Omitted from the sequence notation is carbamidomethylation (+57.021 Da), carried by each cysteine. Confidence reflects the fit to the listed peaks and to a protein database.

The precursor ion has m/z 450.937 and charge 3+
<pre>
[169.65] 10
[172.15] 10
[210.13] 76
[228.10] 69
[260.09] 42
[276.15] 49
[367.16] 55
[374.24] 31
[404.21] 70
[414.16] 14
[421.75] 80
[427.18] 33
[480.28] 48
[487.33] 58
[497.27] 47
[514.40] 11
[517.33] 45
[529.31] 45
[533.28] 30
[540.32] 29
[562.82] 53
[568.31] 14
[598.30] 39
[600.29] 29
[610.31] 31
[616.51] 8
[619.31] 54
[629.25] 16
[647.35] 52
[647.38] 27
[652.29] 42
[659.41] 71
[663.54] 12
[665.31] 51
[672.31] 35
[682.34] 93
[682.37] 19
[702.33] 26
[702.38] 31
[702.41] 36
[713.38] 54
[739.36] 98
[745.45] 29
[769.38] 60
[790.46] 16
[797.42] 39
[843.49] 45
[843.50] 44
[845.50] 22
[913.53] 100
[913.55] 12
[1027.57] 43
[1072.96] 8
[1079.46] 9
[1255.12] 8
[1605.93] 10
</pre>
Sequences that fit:
#1 LLPNAPVEEIKK, probability 99%
Calculated monoisotopic mass: 1349.7919 Da | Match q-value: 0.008 | Protein match: Metallohydrolase (NEF87_002243, A0ABY6HR24) | Taxon: Candidatus Lokiarchaeum | Precursor neutral mass: 1349.789 Da | Stretches of unproven order: V7-E8, E9-K12
Fragment annotation:
913.53 y8+
421.75 y7++
562.82 y10++
517.33 y4+
1027.57 y9+
745.45 y6+

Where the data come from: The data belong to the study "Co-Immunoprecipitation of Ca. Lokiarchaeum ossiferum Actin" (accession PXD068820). Source species: Candidatus Lokiarchaeum ossiferum. Recorded for this sample: material: formaldehyde-crosslinked cell lysate; treatment: anti-Lokiactin antibody pull-down; extract: immunoprecipitation, on-bead digest. The peptides come from proteins digested with trypsin. The instrument was timsTOF HT.